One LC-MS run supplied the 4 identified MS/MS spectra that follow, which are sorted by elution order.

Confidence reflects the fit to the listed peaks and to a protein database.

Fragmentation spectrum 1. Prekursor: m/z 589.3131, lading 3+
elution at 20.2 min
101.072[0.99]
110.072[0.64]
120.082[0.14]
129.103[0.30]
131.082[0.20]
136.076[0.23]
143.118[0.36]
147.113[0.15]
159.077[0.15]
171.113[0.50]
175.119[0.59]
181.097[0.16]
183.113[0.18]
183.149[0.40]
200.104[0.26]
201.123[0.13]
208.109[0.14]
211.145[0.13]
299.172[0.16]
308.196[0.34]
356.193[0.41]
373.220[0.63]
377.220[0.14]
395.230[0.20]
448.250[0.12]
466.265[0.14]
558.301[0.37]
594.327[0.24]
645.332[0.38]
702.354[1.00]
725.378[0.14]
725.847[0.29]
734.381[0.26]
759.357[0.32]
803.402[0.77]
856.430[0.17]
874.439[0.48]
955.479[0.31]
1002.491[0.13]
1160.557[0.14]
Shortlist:
* VAQPPLSAQATGSGQPTR 0.99
Chemical formula: C74H124N24O26 | Calculated mass: 1764.9119 Da | Mass error: +3.2 ppm | Protein: E3 ubiquitin-protein ligase ZNF598 (ZNF598, Q86UK7)
Peak identities: 702.35 -> y(7) | 101.07 -> imm. Q | 803.40 -> y(8) | 373.22 -> y(3) | 175.12 -> y(1) | 171.11 -> b(2) | 874.44 -> y(9) | 356.19 -> y(3)-NH3 | 183.15 -> int PL-CO | 645.33 -> y(6) | 558.30 -> y(5) | 143.12 -> a(2) | 308.20 -> int PPL | 200.10 -> int AQ | 734.38 -> y(15)²⁺ | 594.33 -> int PPLSAQ | 131.08 -> int SA-CO | 395.23 -> int PPLS | 183.11 -> int LS-H2O | 856.43 -> y(9)-H2O | 299.17 -> b(3) | 159.08 -> int SA | 1160.56 -> y(12) | 725.38 -> y(15)-H2O²⁺ | 466.27 -> int PPLSA | 1002.49 -> y(10) | 211.15 -> int PL | 201.12 -> int LS

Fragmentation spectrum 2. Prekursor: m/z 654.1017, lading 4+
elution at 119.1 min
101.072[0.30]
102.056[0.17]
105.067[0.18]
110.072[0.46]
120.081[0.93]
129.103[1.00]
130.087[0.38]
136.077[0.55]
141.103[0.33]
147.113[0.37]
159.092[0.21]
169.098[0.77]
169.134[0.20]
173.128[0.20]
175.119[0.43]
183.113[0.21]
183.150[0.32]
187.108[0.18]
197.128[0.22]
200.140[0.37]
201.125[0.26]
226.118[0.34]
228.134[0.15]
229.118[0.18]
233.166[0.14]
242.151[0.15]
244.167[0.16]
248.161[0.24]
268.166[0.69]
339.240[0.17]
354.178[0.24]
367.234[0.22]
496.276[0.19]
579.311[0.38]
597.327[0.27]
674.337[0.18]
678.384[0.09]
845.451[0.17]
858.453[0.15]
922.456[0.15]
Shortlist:
* PAVVETVTTAKPQQIQALM(ox)DEVTK 0.90
Chemical formula: C113H193N29O39S | Calculated mass: 2612.3731 Da | Mass error: +1.7 ppm | Protein: Methionine--tRNA ligase, cytoplasmic (MARS1, P56192)
Peak identities: 129.10 -> y(1)-H2O | 169.10 -> b(2) | 268.17 -> b(3) | 130.09 -> y(1)-NH3 | 579.31 -> b(6)-H2O | 147.11 -> y(1) | 141.10 -> a(2) | 101.07 -> imm. Q | 597.33 -> b(6) | 354.18 -> int PQQ | 248.16 -> y(2) | 367.23 -> b(4) | 496.28 -> b(5) | 674.34 -> y(6)-CH4SO | 339.24 -> a(4) | 102.06 -> imm. E | 922.46 -> y(8) | 858.45 -> y(15)²⁺ | 678.38 -> b(7)-H2O

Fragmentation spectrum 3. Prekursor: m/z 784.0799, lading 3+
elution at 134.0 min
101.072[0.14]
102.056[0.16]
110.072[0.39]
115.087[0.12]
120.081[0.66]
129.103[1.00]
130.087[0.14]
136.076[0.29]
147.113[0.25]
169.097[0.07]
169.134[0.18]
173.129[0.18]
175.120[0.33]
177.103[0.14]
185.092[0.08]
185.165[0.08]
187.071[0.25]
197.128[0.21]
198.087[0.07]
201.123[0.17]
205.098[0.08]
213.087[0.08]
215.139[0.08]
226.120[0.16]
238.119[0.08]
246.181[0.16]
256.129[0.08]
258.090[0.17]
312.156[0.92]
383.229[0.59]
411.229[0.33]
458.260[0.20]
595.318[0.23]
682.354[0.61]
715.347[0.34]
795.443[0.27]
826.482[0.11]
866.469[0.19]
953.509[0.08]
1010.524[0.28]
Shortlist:
* KVPSALTEVAASGEGSAISGYLSR 0.90
Chemical formula: C101H168N28O36 | Calculated mass: 2349.2176 Da | Mass error: +0.1 ppm | Protein: FYVE, RhoGEF and PH domain-containing protein 5 (FGD5, Q6ZNL6)
Peak identities: 682.35 -> y(6) | 175.12 -> y(1) | 136.08 -> imm. Y | 1010.52 -> y(10) | 795.44 -> y(7) | 595.32 -> y(5) | 866.47 -> y(8) | 102.06 -> imm. E | 826.48 -> b(8) | 953.51 -> y(9) | 256.13 -> int PSA | 238.12 -> int PSA-H2O

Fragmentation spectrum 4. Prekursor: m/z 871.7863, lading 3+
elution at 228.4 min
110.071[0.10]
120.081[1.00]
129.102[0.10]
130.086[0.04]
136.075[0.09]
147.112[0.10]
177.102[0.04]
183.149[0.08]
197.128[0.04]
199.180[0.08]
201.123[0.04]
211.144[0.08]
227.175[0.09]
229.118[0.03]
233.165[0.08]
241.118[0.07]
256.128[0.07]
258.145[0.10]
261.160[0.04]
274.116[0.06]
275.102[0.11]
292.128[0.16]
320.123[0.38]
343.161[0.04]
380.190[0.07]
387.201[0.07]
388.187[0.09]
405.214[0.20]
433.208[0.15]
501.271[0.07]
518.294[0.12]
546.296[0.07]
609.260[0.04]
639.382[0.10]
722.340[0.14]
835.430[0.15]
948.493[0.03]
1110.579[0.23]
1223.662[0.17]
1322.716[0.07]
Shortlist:
* N(deam)GFLLLNDSNTTVLGGEVEHLIEK 0.90
Chemical formula: C115H185N29O40 | Calculated mass: 2612.3334 Da | Mass error: +1.4 ppm | Protein: Tudor domain-containing protein 3 (TDRD3, Q9H7E2)
Peak identities: 120.08 -> imm. F | 320.12 -> b(3) | 1110.58 -> y(10) | 405.21 -> a(4) | 1223.66 -> y(11) | 292.13 -> a(3) | 433.21 -> b(4) | 518.29 -> a(5) | 258.15 -> y(2)-H2O | 110.07 -> imm. H | 147.11 -> y(1) | 639.38 -> y(5) | 129.10 -> y(1)-H2O | 227.18 -> int LL | 233.17 -> int FL-CO | 199.18 -> int LL-CO | 380.19 -> int EHL | 546.30 -> b(5) | 261.16 -> int FL | 201.12 -> int TV | 343.16 -> int LND | 130.09 -> y(1)-NH3 | 229.12 -> int EV

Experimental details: Sample species: Homo sapiens. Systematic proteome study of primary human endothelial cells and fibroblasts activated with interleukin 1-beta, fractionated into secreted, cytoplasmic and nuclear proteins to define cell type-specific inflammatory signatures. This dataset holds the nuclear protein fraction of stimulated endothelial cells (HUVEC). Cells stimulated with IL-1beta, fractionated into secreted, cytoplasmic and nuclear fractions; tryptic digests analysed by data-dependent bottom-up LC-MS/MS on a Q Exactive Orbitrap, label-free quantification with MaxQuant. Conditions of this sample: strain: HUVEC (primary human umbilical vein endothelial cells); material: endothelial cells; treatment: interleukin 1-beta; extract: nuclear protein fraction; method: label-free DDA, Q Exactive. Proteins were proteolysed with trypsin. Ion dissociation was performed by HCD.